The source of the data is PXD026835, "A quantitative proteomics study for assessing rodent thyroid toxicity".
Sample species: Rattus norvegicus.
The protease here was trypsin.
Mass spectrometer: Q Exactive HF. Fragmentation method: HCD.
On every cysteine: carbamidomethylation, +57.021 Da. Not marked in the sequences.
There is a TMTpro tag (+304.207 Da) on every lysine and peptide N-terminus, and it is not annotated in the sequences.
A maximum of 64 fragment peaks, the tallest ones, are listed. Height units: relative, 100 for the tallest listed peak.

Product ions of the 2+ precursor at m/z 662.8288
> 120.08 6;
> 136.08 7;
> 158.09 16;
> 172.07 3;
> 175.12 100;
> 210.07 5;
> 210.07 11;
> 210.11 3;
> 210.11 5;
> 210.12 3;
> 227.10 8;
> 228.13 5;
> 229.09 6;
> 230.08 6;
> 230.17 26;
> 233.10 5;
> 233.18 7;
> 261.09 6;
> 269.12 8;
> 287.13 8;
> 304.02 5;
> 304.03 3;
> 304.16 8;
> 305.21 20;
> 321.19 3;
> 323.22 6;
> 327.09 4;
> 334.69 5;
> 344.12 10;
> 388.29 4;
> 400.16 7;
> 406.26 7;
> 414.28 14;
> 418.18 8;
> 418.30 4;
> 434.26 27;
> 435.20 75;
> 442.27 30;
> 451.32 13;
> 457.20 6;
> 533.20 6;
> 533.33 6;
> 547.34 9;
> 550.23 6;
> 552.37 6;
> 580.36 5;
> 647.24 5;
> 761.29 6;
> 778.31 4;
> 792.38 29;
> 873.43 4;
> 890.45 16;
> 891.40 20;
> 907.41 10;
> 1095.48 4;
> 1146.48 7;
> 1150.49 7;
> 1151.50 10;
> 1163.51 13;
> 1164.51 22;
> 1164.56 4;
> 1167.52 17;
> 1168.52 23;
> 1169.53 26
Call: ELNNDMER, probability 99%
Monoisotopic mass: 1323.6414 Da; Mass error: +1.3 ppm; Matched intensity: 51%; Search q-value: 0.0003; Measured neutral mass: 1323.643 Da
Identified fragments: y1-NH3+ (158.09), y1+ (175.12), int LN (228.13), int NN (229.09), int ND (230.08), int ME-CO (233.10), int ME (261.09), y2-NH3+ (287.13), y2+ (304.16), tag ion (305.21), int NND (344.12), a1+ (406.26), y3-NH3+ (418.18), b1+ (434.26), y3+ (435.20), int LNND (457.20), y4-NH3+ (533.20), b2+ (547.34), y4+ (550.23), y5-NH3+ (647.24), y6-NH3+ (761.29), y6+ (778.31), b5-NH3+ (873.43), b5+ (890.45), y7+ (891.40)